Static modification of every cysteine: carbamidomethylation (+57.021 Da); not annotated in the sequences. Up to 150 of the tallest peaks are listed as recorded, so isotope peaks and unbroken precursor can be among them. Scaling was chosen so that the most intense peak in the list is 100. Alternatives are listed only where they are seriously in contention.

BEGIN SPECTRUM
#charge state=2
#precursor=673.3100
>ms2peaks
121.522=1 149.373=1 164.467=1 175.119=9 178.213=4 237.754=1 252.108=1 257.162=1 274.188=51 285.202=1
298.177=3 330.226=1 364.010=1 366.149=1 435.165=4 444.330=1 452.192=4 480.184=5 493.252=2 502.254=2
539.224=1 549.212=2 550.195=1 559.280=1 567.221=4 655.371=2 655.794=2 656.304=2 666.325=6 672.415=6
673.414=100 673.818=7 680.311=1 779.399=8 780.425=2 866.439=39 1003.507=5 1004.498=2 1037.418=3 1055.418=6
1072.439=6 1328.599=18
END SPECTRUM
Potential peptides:
- [Acetyl]-ADNHSLNYDVR	99%
Monoisotopic mass: 1344.6058 Da; Share of listed intensity explained: 49%; Protein: Ell-associated factor Eaf (LOC113497461, A0A7E5VWW3); Protein positions: 2-12
Interpreted peaks:
  274.188 y2
  866.439 y7
  175.119 y1
  779.399 y6
  1072.439 b9
  666.325 y5
  1055.418 b9-17
  1003.507 y8
  480.184 b4
  452.192 a4
  567.221 b5
  502.254 y8(2+)
  549.212 b5-18
  493.252 y8-18(2+)
  550.195 b5-17
  680.311 b6
  257.162 y2-17
  252.108 internal-NH
  539.224 a5
  559.280 y9(2+)

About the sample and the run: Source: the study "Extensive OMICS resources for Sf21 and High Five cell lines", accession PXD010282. Species in the dataset: Spodoptera frugiperda and Trichoplusia ni. Experimental condition: strain: High Five; material: cells; extract: tryptic peptides, high pH reversed-phase prefractionated; method: MaxQuant Andromeda peak list, HCD FTMS. The protease used was trypsin. Note that fragments of known charge are reported as if singly charged.